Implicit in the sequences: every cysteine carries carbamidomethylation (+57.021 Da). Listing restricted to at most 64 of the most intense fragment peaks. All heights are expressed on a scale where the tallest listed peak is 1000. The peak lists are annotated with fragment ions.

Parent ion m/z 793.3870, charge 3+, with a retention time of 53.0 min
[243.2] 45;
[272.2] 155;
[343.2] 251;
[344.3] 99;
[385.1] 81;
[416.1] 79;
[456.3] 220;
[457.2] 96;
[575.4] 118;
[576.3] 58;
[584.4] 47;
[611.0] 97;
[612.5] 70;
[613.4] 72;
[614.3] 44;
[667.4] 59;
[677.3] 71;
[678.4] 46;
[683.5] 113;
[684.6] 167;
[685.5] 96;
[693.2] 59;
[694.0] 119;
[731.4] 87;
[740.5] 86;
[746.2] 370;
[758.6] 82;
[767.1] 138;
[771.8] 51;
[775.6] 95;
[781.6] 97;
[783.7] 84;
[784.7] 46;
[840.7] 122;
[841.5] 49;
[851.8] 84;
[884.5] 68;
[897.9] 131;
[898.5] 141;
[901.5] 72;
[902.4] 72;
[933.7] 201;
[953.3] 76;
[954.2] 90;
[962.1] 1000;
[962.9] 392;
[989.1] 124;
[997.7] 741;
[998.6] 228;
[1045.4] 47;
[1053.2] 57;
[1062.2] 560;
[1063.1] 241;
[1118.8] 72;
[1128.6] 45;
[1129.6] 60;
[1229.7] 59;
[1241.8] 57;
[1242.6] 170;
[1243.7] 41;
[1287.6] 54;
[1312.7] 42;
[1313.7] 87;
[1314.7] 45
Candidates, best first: unassigned
Measured neutral mass: 2377.139 Da

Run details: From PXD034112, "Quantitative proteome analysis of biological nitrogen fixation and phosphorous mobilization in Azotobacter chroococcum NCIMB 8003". Label-free quantitative proteomics of the free-living diazotroph Azotobacter chroococcum grown under nitrogen-fixing (diazotrophic) and/or phosphorus-mobilizing conditions. Cells were sampled at matched growth and consumption rates to compare proteome changes between conditions. The dataset was later reanalysed to test how statistical methods affect functional enrichment. Cells washed in phosphate buffer, sonicated, proteins precipitated with 2D Clean-Up kit, resuspended in urea buffer; label-free LC-MS/MS on Orbitrap Fusion. Sample details: organism: Azotobacter chroococcum; strain: NCIMB 8003; material: cells. Cleaved with trypsin. Data were collected with CID fragmentation on Orbitrap Fusion. Fragment m/z values are accurate only to about 0.5.